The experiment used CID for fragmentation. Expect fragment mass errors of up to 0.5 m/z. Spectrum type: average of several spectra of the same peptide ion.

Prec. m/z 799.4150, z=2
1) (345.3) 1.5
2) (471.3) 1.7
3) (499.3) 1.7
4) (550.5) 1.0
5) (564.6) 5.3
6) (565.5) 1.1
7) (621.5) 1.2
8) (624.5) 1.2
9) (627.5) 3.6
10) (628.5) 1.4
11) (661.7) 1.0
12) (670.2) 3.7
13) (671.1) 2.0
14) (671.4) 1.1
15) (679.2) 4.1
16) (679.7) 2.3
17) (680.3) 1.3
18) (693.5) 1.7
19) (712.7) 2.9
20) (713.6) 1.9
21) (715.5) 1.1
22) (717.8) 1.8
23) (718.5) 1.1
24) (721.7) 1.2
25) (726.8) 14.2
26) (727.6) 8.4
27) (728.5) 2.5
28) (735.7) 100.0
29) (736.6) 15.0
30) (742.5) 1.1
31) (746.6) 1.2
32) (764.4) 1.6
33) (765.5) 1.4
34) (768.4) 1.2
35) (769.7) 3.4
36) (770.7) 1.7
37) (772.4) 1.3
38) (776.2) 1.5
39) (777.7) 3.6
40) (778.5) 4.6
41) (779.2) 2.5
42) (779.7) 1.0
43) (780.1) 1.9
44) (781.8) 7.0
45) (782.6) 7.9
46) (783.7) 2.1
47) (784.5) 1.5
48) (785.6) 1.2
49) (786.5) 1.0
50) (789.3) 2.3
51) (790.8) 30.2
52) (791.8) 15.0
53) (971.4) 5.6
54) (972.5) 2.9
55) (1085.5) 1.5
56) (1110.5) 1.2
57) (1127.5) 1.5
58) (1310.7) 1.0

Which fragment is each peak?
| m/z | ion |
|---|---|
| 627.5 | y5 |
| 971.4 | b11 |
| 564.6 | b12++ +R |
| 726.8 | b15++ +PNL |
| 790.8 | precursor-H2O++ |
| 628.5 | y5 isotope |
| 972.5 | b11 isotope |

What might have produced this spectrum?
1) RMGPGAASGGERPNLK: firm, 99%

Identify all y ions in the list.
y5.